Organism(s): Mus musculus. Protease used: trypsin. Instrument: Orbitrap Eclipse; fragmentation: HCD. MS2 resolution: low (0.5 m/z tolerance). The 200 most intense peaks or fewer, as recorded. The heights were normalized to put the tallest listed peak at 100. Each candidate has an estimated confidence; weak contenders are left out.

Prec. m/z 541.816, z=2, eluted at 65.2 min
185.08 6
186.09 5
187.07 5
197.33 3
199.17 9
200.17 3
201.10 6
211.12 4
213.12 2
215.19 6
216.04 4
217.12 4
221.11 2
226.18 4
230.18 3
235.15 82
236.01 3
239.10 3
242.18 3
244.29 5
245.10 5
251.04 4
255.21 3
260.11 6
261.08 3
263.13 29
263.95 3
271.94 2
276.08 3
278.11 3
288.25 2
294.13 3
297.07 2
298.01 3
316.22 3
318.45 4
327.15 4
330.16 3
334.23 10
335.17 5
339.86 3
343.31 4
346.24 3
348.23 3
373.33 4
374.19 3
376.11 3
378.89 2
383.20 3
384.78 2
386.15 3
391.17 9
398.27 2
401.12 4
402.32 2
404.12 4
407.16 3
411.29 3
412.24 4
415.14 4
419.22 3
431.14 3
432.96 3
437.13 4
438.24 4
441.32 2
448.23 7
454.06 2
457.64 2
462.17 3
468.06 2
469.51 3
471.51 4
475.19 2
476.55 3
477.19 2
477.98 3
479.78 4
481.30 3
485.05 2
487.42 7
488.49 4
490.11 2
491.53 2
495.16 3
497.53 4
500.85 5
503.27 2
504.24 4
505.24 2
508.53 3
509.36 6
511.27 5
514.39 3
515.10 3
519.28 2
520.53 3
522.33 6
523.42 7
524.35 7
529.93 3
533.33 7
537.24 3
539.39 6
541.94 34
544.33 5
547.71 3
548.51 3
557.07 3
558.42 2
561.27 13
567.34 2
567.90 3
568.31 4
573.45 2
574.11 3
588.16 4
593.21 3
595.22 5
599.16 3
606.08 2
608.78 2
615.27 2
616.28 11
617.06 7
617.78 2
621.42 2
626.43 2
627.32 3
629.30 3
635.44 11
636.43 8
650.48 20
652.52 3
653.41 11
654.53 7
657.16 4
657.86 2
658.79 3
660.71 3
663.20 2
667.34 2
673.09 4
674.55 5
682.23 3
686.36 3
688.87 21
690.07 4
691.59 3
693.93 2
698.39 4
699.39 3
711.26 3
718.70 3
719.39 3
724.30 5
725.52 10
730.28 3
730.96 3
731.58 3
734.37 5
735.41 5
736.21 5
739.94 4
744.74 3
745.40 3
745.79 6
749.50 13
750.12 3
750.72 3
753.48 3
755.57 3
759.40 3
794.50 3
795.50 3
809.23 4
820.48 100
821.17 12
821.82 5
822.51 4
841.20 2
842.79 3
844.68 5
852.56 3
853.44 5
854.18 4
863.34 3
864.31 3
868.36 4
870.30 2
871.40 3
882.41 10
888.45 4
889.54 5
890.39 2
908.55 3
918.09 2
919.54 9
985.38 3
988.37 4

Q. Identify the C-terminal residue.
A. It is lysine (K).

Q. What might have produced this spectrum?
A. YVAVYNLIK, high, 99%

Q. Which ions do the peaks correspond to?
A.
| m/z | ion |
|---|---|
| 235.15 | a2 |
| 263.13 | b2 |
| 334.23 | b3 |
| 373.33 | y3 |
| 650.48 | y5 |
| 749.50 | y6 |
| 820.48 | y7 |
| 919.54 | y8 or b8-NH3 |

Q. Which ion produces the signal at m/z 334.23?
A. m/z 334.23: b3, the first 3 residues (YVA), charge 1+.